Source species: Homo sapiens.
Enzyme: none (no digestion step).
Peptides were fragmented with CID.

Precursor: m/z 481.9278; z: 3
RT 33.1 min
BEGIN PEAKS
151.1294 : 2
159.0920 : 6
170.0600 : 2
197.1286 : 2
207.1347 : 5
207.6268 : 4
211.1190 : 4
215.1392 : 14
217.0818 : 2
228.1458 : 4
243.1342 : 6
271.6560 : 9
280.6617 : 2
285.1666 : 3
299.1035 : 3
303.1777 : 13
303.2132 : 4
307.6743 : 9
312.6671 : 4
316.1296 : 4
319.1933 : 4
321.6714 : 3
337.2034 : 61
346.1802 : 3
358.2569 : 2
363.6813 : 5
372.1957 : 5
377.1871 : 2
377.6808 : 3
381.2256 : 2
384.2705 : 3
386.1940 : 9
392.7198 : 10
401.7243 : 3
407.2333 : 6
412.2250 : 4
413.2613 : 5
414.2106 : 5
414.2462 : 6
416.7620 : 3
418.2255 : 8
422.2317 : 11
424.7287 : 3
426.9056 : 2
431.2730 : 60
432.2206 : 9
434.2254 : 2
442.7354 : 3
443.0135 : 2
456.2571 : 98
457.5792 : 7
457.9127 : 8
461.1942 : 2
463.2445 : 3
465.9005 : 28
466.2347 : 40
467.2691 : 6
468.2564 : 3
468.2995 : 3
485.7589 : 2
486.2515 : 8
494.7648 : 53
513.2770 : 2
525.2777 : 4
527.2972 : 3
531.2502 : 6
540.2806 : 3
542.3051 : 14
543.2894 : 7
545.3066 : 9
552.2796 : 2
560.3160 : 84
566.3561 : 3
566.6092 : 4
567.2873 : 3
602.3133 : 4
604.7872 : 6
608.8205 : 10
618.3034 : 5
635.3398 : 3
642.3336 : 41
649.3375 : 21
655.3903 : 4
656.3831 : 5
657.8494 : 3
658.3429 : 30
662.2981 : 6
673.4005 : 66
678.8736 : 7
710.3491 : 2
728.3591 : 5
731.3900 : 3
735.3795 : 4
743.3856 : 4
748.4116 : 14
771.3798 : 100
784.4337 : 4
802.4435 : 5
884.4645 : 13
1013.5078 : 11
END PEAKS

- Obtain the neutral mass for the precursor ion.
  The expression (m/z − 1.00728) × 3 evaluates to 1442.762 Da.

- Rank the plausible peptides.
  ARLDWELEQRK (confidence 0.99)

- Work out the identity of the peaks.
  159.09 Imm-W, 207.63 y3-NH3²⁺, 211.12 b2-NH3, 215.14 internal EL-CO, 228.15 b2, 243.13 internal EL, 271.66 y4-H2O²⁺, 280.66 y4²⁺, 285.17 internal QR, 303.21 y2, 312.67 b5-H2O²⁺, 316.13 internal WE, 321.67 b5²⁺, 337.20 y5²⁺, 377.19 b6-H2O²⁺, 377.68 b6-NH3²⁺, 386.19 b6²⁺, 392.72 y6-H2O²⁺, 401.72 y6²⁺, 413.26 y3-H2O, 414.21 internal EQR, 414.25 y3-NH3, 431.27 y3, 434.23 b7-NH3²⁺, 442.74 b7²⁺, 456.26 b4, 485.76 y7-H2O²⁺, 486.25 y7-NH3²⁺, 494.76 y7²⁺, 527.30 internal LEQR, 542.31 y4-H2O, 543.29 y4-NH3, 552.28 y8²⁺, 560.32 y4, 608.82 y9²⁺, 642.33 b5, 649.34 b10²⁺, 655.39 y5-H2O, 673.40 y5, 743.39 a6, 771.38 b6, 784.43 y6-H2O, 802.44 y6, 884.46 b7, 1013.51 b8